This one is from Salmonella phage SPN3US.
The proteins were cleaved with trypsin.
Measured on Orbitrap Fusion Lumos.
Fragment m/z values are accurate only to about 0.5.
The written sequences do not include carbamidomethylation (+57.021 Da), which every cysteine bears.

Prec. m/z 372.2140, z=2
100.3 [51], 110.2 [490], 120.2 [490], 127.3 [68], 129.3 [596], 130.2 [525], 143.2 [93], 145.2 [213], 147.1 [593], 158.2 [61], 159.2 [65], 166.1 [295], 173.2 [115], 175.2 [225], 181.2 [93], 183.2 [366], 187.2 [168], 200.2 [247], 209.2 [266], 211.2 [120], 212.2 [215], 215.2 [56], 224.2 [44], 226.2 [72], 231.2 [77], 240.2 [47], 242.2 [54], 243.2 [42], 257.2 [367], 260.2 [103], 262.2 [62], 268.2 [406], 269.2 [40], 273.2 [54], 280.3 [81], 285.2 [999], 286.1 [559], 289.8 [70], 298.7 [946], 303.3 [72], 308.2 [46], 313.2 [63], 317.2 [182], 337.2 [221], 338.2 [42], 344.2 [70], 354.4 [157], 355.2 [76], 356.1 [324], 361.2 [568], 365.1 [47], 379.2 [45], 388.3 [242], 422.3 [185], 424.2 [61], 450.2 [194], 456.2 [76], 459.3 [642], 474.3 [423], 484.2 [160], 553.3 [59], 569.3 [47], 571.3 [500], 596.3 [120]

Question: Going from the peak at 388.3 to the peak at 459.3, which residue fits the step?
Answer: The spacing of 71.0 matches alanine (A), whose residue mass is 71.0.

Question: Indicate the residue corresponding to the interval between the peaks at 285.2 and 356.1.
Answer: The spacing of 70.9 matches alanine (A), whose residue mass is 71.0.

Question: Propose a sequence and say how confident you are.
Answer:
1. FHAAGLK (99%)

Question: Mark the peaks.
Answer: 110.2 (immonium H); 147.1 (y1); 242.2 (y2-H2O); 257.2 (a2); 260.2 (y2); 285.2 (b2); 298.7 (y6 2+); 317.2 (y3); 356.1 (b3); 388.3 (y4); 456.2 (a5); 459.3 (y5); 484.2 (b5); 596.3 (y6)

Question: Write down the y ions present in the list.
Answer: y1, y2, y3, y4, y5 and y6.

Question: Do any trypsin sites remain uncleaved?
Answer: Zero missed sites.